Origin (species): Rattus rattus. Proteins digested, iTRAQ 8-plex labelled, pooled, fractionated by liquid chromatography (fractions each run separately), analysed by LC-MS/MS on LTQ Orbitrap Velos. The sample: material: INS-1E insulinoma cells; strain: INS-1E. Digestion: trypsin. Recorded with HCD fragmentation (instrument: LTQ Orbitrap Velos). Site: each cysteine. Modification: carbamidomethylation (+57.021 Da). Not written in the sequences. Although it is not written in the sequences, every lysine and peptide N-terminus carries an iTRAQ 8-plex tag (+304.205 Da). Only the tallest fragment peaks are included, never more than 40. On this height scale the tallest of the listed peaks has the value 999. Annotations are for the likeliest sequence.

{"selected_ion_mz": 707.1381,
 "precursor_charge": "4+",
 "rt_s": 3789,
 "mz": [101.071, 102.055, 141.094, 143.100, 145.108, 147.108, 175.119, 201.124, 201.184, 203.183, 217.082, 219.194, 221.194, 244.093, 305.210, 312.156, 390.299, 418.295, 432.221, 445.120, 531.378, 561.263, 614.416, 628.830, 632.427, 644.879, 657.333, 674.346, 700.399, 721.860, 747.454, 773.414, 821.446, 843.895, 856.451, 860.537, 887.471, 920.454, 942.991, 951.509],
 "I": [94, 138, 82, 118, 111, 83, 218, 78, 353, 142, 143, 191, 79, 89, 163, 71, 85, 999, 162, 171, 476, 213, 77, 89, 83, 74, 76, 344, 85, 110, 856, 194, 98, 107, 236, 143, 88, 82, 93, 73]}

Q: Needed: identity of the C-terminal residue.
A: Arginine (R).

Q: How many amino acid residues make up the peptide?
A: It has 18 residues.

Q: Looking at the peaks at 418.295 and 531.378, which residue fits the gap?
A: A residue mass of 113.084, that of leucine or isoleucine (L/I), matches the observed gap of 113.083.

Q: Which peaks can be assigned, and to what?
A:
mz,ion
418.295,b1
747.454,b4
531.378,b2
674.346,y5
856.451,y7-CH4SO
175.119,y1
561.263,y4
773.414,y6
305.210,cleaved tag
432.221,y3
217.082,internal TD
860.537,b5
102.055,immonium E
101.071,immonium Q
244.093,internal QD
390.299,a1
632.427,b3
920.454,y7
614.416,b3-H2O

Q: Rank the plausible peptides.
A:
1) LITDLQDQNQKM[Oxidation]VLEQER (99%)

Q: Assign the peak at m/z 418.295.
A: It is b1 at m/z 418.295: the first residue (L), charge 1+.

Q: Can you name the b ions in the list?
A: b1, b2, b3, b4 and b5.

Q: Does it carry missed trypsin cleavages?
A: It contains 1, located after K11.